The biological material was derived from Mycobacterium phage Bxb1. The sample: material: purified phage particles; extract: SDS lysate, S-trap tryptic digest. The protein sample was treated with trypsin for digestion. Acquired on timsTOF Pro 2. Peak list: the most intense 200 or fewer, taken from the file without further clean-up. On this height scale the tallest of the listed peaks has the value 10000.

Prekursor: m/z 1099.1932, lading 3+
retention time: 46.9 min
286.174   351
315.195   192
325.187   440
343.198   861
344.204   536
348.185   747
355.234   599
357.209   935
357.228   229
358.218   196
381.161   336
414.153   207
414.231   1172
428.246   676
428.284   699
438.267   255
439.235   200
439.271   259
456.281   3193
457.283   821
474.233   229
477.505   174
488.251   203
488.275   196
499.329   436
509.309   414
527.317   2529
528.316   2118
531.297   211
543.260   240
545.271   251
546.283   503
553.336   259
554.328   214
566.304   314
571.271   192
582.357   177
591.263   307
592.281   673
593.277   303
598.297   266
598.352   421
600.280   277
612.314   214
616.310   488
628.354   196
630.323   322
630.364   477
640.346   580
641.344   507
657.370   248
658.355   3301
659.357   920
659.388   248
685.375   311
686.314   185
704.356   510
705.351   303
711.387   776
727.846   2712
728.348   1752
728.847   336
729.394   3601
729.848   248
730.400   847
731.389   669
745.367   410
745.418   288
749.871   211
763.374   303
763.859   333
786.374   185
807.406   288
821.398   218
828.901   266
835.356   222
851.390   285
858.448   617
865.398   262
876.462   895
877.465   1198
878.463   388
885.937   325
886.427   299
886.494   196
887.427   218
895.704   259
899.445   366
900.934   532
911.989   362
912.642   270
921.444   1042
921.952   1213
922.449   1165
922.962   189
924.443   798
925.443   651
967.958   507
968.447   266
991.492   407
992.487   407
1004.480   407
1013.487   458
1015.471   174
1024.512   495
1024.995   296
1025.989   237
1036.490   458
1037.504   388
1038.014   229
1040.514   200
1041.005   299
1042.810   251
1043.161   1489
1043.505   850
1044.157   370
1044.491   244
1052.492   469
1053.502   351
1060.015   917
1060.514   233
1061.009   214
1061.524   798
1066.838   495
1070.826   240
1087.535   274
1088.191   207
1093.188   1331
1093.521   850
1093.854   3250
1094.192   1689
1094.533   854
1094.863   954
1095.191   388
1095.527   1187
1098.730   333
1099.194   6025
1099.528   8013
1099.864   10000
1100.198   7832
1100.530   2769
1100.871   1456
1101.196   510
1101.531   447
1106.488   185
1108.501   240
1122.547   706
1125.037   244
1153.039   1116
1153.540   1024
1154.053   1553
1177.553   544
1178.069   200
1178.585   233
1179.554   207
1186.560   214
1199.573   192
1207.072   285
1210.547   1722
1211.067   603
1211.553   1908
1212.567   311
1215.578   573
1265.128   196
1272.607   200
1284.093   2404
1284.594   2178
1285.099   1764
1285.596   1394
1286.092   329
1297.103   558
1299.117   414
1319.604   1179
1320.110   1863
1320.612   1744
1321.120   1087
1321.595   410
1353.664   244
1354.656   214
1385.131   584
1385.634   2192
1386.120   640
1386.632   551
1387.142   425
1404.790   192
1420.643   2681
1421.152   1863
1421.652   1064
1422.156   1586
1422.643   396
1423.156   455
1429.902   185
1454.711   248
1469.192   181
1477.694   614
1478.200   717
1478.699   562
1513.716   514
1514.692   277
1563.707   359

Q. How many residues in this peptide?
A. It has 32 residues.

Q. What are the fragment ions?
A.
  348.185 y3 +SNK
  591.263 y5 +DQ
  704.356 y6 +L
  924.443 y8 +GY
  1052.492 y9 +Q
  1199.573 y10 +F
  600.280 y10^2+
  1454.711 y13 +PSA
  727.846 y13^2+
  763.374 y14^2+ +A
  967.958 y18^2+
  1024.512 y19^2+ +L
  1060.015 y20^2+ +A
  1095.527 y21^2+ +A
  1153.039 y22^2+ +N(deam)
  1210.547 y23^2+ +D
  1284.093 y24^2+ +F
  1319.604 y25^2+ +A
  1385.131 y26^2+ +M
  1420.643 y27^2+ +A
  343.198 b4
  456.281 b5 +I
  527.317 b6 +A
  658.355 b7 +M
  729.394 b8 +A
  876.462 b9 +F
  991.492 b10 +D
  1177.553 b12 +N(deam)A
  749.871 b15^2+ +ALH
  828.901 b17^2+ +GT
  885.937 b18^2+ +N
  921.444 b19^2+ +A
  1013.487 b21^2+ +PS
  1122.547 b23^2+ +AF
  1186.560 b24^2+ +Q
  1015.471 y19-18^2+
  325.187 b4-18
  438.267 b5-18
  509.309 b6-18
  640.346 b7-18
  711.387 b8-18
  858.448 b9-18
  1004.480 b21-18^2+
  428.284 a5
  630.364 a7
  1093.188 precursor-18^3+
  1099.194 precursor^3+
  286.174 int. TAI
  457.283 b5 isotope
  659.357 b7 isotope
  728.348 y13^2+ isotope
  728.847 y13^2+ 2nd isotope
  730.400 b8 isotope
  921.952 b19^2+ isotope
  922.449 b19^2+ 2nd isotope
  925.443 y8 isotope
  992.487 b10 isotope
  1053.502 y9 isotope
  1060.514 y20^2+ isotope
  1061.009 y20^2+ 2nd isotope
  1093.521 precursor-18^3+ isotope
  1099.528 precursor^3+ isotope
  1099.864 precursor^3+ 2nd isotope
  1100.198 precursor^3+ 3rd isotope
  1153.540 y22^2+ isotope
  1284.594 y24^2+ isotope
  1285.099 y24^2+ 2nd isotope
  1285.596 y24^2+ 3rd isotope
  1320.110 y25^2+ isotope
  1320.612 y25^2+ 2nd isotope
  1321.120 y25^2+ 3rd isotope
  1421.152 y27^2+ isotope
  1421.652 y27^2+ 2nd isotope
  1422.156 y27^2+ 3rd isotope

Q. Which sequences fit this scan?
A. VATAIAMAFDN(deam)AALHGTNAPSAFQGYLDQSNK
ID confidence: 0.98

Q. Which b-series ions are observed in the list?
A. b4, b5, b6, b7, b8, b9, b10, b12, b15, b17, b18, b19, b21, b23 and b24.

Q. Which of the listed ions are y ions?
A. y3, y5, y6, y8, y9, y10, y13, y14, y18, y19, y20, y21, y22, y23, y24, y25, y26 and y27.